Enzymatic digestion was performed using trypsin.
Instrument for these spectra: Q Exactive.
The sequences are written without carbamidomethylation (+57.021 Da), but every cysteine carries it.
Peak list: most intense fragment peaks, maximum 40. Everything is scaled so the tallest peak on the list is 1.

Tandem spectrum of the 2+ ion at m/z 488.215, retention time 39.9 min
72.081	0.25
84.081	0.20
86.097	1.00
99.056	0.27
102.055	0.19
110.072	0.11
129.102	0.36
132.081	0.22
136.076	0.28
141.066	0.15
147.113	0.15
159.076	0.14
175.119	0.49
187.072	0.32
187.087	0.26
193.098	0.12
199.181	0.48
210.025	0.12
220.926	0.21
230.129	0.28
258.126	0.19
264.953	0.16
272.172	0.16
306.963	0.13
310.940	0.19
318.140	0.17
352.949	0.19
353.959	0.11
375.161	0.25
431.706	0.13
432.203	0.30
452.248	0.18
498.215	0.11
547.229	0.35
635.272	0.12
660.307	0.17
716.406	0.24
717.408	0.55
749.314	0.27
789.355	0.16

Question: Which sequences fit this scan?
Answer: ADELDCPR
Confidence in the match: 99%

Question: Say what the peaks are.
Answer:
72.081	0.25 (?)
84.081	0.20 (?)
86.097	1.00 (Imm-L/I)
99.056	0.27 (?)
102.055	0.19 (Imm-E)
110.072	0.11 (?)
129.102	0.36 (?)
132.081	0.22 (?)
136.076	0.28 (?)
141.066	0.15 (?)
147.113	0.15 (?)
159.076	0.14 (a2)
175.119	0.49 (y1)
187.072	0.32 (b2)
187.087	0.26 (?)
193.098	0.12 (?)
199.181	0.48 (?)
210.025	0.12 (?)
220.926	0.21 (?)
230.129	0.28 (?)
258.126	0.19 (?)
264.953	0.16 (?)
272.172	0.16 (y2)
306.963	0.13 (?)
310.940	0.19 (?)
318.140	0.17 (?)
352.949	0.19 (?)
353.959	0.11 (?)
375.161	0.25 (?)
431.706	0.13 (?)
432.203	0.30 (y3)
452.248	0.18 (?)
498.215	0.11 (?)
547.229	0.35 (y4)
635.272	0.12 (?)
660.307	0.17 (y5)
716.406	0.24 (?)
717.408	0.55 (?)
749.314	0.27 (?)
789.355	0.16 (y6)

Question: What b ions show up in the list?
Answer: b2.

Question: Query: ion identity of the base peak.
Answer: The annotation at m/z 86.097 is Imm-L/I, which stands for the immonium ion of leucine or isoleucine.